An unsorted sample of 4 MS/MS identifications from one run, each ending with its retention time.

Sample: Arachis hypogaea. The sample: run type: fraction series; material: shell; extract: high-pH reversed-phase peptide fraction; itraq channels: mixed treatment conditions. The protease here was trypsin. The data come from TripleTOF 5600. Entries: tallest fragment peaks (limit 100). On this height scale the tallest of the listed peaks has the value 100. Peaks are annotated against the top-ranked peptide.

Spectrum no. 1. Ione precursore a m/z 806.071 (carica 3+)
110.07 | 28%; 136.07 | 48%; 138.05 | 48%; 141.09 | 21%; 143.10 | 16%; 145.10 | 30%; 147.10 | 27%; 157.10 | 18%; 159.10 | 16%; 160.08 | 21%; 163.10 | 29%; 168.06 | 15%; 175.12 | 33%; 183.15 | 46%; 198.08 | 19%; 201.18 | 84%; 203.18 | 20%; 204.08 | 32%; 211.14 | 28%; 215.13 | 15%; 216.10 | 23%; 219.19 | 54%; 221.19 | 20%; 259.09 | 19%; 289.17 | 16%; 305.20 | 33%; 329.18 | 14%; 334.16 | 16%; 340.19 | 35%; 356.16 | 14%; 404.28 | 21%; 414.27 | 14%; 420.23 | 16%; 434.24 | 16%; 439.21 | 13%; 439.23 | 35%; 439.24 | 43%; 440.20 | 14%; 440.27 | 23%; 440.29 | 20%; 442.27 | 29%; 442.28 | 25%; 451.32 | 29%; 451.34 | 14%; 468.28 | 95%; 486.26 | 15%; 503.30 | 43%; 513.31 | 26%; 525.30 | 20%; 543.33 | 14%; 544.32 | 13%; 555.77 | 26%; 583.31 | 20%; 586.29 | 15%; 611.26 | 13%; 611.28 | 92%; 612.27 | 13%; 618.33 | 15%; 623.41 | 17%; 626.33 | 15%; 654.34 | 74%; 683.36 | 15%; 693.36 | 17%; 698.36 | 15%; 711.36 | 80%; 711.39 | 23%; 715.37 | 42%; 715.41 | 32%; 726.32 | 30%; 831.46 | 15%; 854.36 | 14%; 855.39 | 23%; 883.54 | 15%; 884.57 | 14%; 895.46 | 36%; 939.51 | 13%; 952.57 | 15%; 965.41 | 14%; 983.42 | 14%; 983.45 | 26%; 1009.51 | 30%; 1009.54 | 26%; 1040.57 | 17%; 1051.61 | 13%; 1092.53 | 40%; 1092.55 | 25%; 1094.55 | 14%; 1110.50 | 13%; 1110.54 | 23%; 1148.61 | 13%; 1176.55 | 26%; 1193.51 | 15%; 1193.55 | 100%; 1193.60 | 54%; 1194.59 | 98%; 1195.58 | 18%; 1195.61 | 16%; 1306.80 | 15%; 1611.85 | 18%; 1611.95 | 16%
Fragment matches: y1 at 175.12 | y3 at 439.23 | y5 at 611.28 | y6 at 726.32 | y7 at 854.36 | y8 at 983.42 | y10 at 1193.55 | b1 at 468.28 | b2 at 525.30 | b3 at 654.34 | b4 at 711.36 | b6 at 895.46 | b7 at 1009.51 | b8 at 1110.54 | y8-H2O at 965.41 | b4-H2O at 693.36 | b8-H2O at 1092.53 | a1 at 440.27 | a3 at 626.33 | int. PLE at 340.19 | int. GPSN at 356.16
Call: (+304.21)-YGEGPSNTLPLEQN(+0.98)GDYTR
Conf.: 0.98
RT: 20.5 min

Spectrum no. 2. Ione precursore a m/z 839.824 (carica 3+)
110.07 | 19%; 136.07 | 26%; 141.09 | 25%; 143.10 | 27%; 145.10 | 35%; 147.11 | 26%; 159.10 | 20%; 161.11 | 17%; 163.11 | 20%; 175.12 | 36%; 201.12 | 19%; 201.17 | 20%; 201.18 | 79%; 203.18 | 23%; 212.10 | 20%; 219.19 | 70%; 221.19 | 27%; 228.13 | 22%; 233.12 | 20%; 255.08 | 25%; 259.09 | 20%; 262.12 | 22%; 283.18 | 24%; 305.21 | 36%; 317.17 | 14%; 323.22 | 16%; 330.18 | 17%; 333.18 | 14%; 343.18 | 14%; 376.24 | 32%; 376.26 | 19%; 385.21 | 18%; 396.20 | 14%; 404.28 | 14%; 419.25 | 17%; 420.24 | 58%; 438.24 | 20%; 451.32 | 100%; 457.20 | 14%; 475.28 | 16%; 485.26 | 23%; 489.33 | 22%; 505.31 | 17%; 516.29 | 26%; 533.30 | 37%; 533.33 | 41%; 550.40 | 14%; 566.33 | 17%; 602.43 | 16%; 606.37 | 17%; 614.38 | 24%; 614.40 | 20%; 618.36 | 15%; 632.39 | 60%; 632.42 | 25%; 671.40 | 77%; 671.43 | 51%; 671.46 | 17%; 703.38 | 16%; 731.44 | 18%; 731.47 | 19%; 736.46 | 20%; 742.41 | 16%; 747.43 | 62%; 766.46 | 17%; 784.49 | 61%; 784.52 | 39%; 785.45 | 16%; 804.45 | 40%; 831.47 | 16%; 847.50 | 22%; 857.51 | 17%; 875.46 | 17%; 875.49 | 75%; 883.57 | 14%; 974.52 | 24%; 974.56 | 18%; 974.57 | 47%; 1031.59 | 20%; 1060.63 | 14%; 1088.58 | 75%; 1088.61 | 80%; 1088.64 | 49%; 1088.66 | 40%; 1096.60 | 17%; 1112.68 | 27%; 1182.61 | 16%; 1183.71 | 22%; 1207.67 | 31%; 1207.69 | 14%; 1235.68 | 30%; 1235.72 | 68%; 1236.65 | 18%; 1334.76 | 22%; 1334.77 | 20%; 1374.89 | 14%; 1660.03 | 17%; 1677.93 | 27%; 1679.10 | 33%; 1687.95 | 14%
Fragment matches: y1 at 451.32 | y2 at 614.38 | y3 at 671.40 | y4 at 784.49 | y5 at 883.57 | y8 at 1112.68 | y9 at 1183.71 | y15++ at 857.51 | b1 at 420.24 | b2 at 533.33 | b3 at 632.39 | b4 at 747.43 | b5 at 804.45 | b6 at 875.49 | b7 at 974.56 | b8 at 1031.59 | b9 at 1088.58 | b10 at 1235.68 | b11 at 1334.76 | a6 at 847.50 | int. LVN(+0.98)G at 385.21
Call: (+304.21)-DLVN(+0.98)GAVGGFVAGATVLGYK(+304.21)
Conf.: 0.98
RT: 42.9 min

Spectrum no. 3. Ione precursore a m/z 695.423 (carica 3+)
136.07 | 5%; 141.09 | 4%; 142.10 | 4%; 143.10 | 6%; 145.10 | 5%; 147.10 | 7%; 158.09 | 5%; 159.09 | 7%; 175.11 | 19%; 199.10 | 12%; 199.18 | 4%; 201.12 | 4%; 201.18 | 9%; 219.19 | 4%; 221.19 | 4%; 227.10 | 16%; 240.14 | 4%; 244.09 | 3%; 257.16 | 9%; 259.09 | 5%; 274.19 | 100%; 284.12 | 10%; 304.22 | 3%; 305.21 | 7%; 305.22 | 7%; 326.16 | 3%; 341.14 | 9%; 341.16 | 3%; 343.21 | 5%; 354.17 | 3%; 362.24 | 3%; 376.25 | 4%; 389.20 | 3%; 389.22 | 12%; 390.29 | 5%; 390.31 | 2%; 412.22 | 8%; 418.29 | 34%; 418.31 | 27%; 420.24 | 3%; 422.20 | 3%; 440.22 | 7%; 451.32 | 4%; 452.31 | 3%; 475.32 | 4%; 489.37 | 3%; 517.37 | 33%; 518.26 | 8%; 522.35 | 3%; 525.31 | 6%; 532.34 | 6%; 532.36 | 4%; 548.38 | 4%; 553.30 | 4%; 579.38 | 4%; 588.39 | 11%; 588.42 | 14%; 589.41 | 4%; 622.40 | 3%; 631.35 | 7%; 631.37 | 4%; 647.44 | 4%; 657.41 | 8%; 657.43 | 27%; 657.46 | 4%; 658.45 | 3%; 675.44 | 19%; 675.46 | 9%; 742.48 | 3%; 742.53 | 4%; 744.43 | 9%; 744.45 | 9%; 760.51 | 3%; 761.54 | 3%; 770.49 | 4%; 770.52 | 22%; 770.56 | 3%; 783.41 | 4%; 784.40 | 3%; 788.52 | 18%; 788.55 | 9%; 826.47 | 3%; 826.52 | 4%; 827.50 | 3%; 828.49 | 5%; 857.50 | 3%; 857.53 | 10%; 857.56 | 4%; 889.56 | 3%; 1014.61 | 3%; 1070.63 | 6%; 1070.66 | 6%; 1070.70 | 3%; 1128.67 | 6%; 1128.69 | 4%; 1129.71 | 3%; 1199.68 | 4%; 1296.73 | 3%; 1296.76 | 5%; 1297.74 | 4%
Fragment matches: y2 at 274.19 | y3 at 389.22 | y4 at 518.26 | y5 at 631.35 | y6 at 744.43 | y7 at 857.50 | y10 at 1070.63 | y11 at 1199.68 | y12 at 1296.73 | b1 at 418.29 | b2 at 517.37 | b3 at 588.39 | b4 at 675.44 | b5 at 788.52 | b7 at 1014.61 | b9 at 1128.67 | y2-NH3 at 257.16 | b4-H2O at 657.43 | b5-H2O at 770.52 | a1 at 390.31 | a2 at 489.37 | int. EGG at 244.09 | int. PEGG at 341.14 | int. PEGGV at 440.22 | int. PEGGVL at 553.30
Call: (+304.21)-LVASLPEGGVLLLEN(+0.98)VR
Conf.: 0.99
RT: 52.0 min

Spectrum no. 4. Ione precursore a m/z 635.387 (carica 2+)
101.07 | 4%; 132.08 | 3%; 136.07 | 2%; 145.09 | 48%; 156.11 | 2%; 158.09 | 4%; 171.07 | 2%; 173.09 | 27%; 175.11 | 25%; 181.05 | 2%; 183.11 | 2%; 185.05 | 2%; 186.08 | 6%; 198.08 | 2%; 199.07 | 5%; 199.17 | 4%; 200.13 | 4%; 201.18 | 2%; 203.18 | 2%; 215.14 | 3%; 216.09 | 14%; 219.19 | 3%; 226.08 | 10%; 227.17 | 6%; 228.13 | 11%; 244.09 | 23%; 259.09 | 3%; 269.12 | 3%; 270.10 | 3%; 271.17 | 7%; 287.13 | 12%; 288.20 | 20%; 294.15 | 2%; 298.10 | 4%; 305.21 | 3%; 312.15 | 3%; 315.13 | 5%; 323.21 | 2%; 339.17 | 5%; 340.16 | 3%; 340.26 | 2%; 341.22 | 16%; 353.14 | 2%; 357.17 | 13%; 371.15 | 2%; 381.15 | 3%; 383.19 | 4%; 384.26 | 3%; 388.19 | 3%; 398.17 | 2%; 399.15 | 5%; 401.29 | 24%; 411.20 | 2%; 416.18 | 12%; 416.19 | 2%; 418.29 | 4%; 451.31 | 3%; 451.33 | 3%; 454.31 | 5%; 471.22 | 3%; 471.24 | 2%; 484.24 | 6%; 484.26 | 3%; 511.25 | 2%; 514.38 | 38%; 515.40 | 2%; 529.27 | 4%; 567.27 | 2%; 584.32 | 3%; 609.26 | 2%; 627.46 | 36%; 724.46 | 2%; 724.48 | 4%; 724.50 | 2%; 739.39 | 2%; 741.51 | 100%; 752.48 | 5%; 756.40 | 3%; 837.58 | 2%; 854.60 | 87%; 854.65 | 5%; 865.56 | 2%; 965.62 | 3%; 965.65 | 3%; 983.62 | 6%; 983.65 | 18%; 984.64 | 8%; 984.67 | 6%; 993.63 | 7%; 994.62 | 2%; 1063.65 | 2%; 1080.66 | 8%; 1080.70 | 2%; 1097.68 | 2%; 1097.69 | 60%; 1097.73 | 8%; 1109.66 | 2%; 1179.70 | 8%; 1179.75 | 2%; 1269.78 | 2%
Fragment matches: y2 at 288.20 | y3 at 401.29 | y4 at 514.38 | y5 at 627.46 | y6 at 741.51 | y7 at 854.60 | y8 at 983.62 | y9 at 1097.68 | b3 at 287.13 | b4 at 416.18 | b5 at 529.27 | b7 at 756.40 | y2-NH3 at 271.17 | y3-NH3 at 384.26 | y6-NH3 at 724.48 | y8-H2O at 965.62 | y9-NH3 at 1080.66 | b3-H2O at 269.12 | b3-NH3 at 270.10 | b4-H2O at 398.17 | b4-NH3 at 399.15 | b5-H2O at 511.25 | a4 at 388.19 | int. LLI at 340.26 | int. LNLL at 454.31
Call: TANELNLLILR
Conf.: 0.99
RT: 36.3 min